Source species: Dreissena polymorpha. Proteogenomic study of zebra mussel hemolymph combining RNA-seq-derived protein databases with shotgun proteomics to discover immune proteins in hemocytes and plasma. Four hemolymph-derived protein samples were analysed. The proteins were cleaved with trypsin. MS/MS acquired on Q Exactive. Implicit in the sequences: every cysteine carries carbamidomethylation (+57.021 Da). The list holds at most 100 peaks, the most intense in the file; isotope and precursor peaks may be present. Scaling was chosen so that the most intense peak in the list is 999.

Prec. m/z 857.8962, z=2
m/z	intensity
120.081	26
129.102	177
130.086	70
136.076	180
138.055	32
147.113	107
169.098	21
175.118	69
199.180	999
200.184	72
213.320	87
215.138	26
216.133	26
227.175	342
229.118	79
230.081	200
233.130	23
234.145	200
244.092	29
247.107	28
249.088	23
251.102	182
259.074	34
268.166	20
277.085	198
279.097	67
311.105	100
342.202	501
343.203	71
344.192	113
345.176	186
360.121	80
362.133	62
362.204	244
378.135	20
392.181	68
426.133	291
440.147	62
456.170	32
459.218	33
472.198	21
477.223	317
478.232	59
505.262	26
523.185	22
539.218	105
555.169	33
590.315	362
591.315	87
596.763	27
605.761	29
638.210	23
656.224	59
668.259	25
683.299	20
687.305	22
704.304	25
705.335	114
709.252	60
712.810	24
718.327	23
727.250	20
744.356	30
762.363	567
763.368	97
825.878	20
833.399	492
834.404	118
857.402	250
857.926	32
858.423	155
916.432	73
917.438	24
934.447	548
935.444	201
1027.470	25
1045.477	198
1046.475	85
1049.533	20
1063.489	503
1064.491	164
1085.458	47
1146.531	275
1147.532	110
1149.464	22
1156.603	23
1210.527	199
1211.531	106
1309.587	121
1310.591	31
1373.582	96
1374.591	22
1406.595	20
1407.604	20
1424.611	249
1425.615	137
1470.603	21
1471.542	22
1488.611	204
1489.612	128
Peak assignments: y1-H2O at 129.102, y1-NH3 at 130.086, immonium Y at 136.076, y1 at 147.113, a2 at 199.180, a2 iso1 at 200.184, y2-H2O at 216.133, b2 at 227.175, internal-ID at 229.118, y2 at 234.145, internal-DQ at 244.092, internal-M[+15.9949]E-CO at 249.088, internal-DY-CO at 251.102, internal-M[+15.9949]E-H2O at 259.074, internal-M[+15.9949]E at 277.085, internal-DY at 279.097, internal-YM[+15.9949] at 311.105, b3 at 342.202, b3 iso1 at 343.203, y3-H2O at 344.192, y3-NH3 at 345.176, internal-M[+15.9949]ET-H2O at 360.121, y3 at 362.204, internal-M[+15.9949]ET at 378.135, internal-IDY at 392.181, internal-DYM[+15.9949] at 426.133, internal-YM[+15.9949]E at 440.147, y4-H2O at 459.218, b4 at 505.262, internal-IDYM[+15.9949] at 539.218, y5 at 590.315, y5 iso1 at 591.315, y11-H2O++ at 596.763, y11++ at 605.761, y12++ at 687.305, y6 at 705.335, y7-H2O at 744.356, y7 at 762.363, y7 iso1 at 763.368, y8 at 833.399, y8 iso1 at 834.404, y9-H2O at 916.432, y9-H2O iso1 at 917.438, y9 at 934.447, y9 iso1 at 935.444, y10-H2O at 1045.477, y10-H2O iso1 at 1046.475, y10 at 1063.489, y10 iso1 at 1064.491, y11-CH4SO at 1146.531, y11-CH4SO iso1 at 1147.532, y11 at 1210.527, y11 iso1 at 1211.531, y12-CH4SO at 1309.587, y12-CH4SO iso1 at 1310.591, y12 at 1373.582, y12 iso1 at 1374.591, y13-CH4SO at 1424.611, y13-CH4SO iso1 at 1425.615, y13-H2O at 1470.603, y13 at 1488.611, y13 iso1 at 1489.612
Best hit: LIDYM[+15.9949]ETAGDIDQSK
Confidence: 0.99
Elemental formula: C72H115N17O29S; Calculated mass: 1713.7767 Da; Precursor mass error: +0.6 ppm; Matched intensity: 83%; Bonds covered: 12 of 14; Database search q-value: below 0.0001; Protein: Transcobalamin-like C-terminal domain-containing protein (DPMN_089122, A0A9D4KVD0); Measured neutral mass: 1713.778 Da